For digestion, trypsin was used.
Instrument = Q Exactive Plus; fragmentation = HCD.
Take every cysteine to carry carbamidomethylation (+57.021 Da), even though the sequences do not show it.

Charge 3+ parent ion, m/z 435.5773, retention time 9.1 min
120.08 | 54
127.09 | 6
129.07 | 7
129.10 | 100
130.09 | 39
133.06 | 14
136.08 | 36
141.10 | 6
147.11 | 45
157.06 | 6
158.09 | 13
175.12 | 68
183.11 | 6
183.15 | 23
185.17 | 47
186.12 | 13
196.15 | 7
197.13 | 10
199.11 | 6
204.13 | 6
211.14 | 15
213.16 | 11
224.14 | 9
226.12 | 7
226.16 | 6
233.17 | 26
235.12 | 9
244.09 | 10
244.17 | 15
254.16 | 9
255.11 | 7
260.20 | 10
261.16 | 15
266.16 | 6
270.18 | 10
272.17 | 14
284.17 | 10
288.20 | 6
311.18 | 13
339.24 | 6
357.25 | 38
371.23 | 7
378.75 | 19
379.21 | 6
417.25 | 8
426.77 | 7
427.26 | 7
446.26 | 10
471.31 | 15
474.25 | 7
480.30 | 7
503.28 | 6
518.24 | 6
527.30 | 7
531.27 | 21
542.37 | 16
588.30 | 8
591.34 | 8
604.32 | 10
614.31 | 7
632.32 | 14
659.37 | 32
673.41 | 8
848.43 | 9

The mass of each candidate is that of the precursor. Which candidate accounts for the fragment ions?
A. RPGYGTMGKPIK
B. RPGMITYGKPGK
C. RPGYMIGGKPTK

Selected: A, RPGYGTMGKPIK.

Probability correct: 0.99
Marked peaks: 147.11 (y1+), 260.20 (y2+), 357.25 (y3+), 542.37 (y5+), 673.41 (y6+), 254.16 (b2+), 311.18 (b3+), 474.25 (b4+), 531.27 (b5+), 632.32 (b6+), 129.10 (y1-H2O+), 130.09 (y1-NH3+), 339.24 (y3-H2O+), 614.31 (b6-H2O+), 446.26 (a4+), 503.28 (a5+), 604.32 (a6+), 136.08 (imm Y)